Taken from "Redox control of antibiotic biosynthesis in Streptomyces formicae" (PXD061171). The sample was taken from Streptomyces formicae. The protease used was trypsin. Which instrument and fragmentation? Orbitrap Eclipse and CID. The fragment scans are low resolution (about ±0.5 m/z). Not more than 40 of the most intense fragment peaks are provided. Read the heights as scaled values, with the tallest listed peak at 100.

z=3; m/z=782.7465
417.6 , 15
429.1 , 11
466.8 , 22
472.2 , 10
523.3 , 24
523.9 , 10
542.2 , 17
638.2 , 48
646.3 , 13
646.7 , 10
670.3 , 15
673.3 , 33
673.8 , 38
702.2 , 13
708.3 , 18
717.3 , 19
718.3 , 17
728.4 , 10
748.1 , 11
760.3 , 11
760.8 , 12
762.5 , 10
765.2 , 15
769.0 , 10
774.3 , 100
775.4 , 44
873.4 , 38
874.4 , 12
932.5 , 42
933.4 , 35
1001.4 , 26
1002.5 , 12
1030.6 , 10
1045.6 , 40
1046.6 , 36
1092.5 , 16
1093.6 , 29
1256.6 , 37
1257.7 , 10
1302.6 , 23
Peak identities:
  466.8 b7^2
  638.2 b11^2
  646.3 y5
  673.8 b12^2
  708.3 y14^2
  717.3 y6
  728.4 b13-18^2
  762.5 b5
  774.3 y7
  775.4 y7 iso1
  873.4 y8
  874.4 y8 iso1
  932.5 b7
  1001.4 y9
  1002.5 y9 iso1
  1045.6 b8
  1256.6 b11-18
  1257.7 b11-18 iso1
Interpretation: [TMTpro]-AALSDAVIGDGAQVGADNELR
P(correct): 90%
Formula: C92[13C]7H165N27[15N]2O36; Monoisotopic mass: 2345.2148 Da; Mass error: +1.2 ppm; Share of listed intensity explained: 58%; Bond coverage: 9 of 20; Taxon: Streptomyces formicae; Residues whose order the peaks leave open: A1-D5, A6-V7, G9-G11, D17-R21